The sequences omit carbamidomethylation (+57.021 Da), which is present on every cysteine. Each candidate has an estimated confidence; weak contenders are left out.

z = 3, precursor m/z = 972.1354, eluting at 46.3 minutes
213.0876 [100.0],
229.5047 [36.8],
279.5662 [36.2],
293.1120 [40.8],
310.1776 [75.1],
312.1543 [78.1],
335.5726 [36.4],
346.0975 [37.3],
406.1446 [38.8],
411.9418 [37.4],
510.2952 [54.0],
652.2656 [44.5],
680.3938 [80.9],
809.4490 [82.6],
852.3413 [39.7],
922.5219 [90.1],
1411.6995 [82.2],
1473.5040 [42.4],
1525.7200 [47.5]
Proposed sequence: EYMEVEALNPDVIEDNMLEGLTVYK
How sure: probable
Modified residues: none
Monoisotopic mass: 2913.3664 Da
Precursor error: +6.2 ppm
Bonds covered: 9 of 24
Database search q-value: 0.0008
Measured neutral mass: 2913.384 Da
Annotation:
mz,ion
213.0876,int. PD
293.1120,b2
310.1776,y2
312.1543,int. PDV
406.1446,b3-H2O
510.2952,y4
652.2656,b5
680.3938,y6
809.4490,y7
852.3413,b7
922.5219,y8
1411.6995,y12

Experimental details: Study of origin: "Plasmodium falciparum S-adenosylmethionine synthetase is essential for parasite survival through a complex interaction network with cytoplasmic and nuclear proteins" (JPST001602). Sample details: organism: Plasmodium falciparum; strain: NF54; extract: streptavidin pull-down of biotinylated proteins; method: nanoLC-MS/MS Orbitrap Exploris 480 DDA positive mode. enzyme=trypsin. Ions fragmented via HCD.